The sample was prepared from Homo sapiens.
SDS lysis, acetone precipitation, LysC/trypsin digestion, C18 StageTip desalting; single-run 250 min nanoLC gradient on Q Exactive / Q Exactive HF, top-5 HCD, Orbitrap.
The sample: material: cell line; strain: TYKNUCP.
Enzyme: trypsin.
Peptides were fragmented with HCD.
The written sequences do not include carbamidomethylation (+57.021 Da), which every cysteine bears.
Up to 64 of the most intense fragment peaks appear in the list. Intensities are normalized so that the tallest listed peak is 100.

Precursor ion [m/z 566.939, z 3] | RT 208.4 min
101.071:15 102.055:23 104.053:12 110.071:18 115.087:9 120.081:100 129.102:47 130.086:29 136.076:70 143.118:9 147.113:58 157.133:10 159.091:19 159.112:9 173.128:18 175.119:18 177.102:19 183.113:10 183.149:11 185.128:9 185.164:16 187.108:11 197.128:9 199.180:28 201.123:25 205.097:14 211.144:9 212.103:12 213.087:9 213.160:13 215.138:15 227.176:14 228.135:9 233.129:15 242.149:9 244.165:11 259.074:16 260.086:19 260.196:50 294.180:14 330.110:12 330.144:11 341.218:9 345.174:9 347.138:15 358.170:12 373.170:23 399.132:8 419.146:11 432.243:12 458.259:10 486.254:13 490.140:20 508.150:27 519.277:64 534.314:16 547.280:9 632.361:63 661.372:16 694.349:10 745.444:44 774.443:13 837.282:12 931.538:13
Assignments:
ion	m/z
y1 +K	147.11
y2 +I	260.20
y4 +GD	432.24
y5 +S	519.28
y6 +I	632.36
y7 +L	745.44
y9 +SV	931.54
b4	508.15
y1-H2O	129.10
y1-NH3	130.09
b2-CH4SO	213.09
b2-H2O	259.07
b3-H2O	330.11
b4-H2O	490.14
b7-H2O	837.28
a1	102.06
internal-SV-CO	159.11
internal-IS-CO	173.13
internal-IS-H2O	183.11
internal-VL-CO	185.16
internal-SV	187.11
internal-LI-CO	199.18
internal-IS	201.12
internal-VL	213.16
internal-LI	227.18
internal-SGD	260.09
internal-ISGD	373.17
M immonium	104.05
Y immonium	136.08
Sequence: EM(ox)ACPYSVLISGDIK
Certainty: very high, 99%
Modifications: oxidation on M2
Molecular formula: C73H119N17O25S2
Calculated monoisotopic mass: 1697.8004 Da
Explained intensity: 60%
From protein: Protein FAM98B (FAM98B, Q52LJ0)
Position in protein: 90-104
Measured neutral mass: 1697.795 Da
Order not fixed by the main ion series: E1-C4, P5-Y6, S7-V8, G12-D13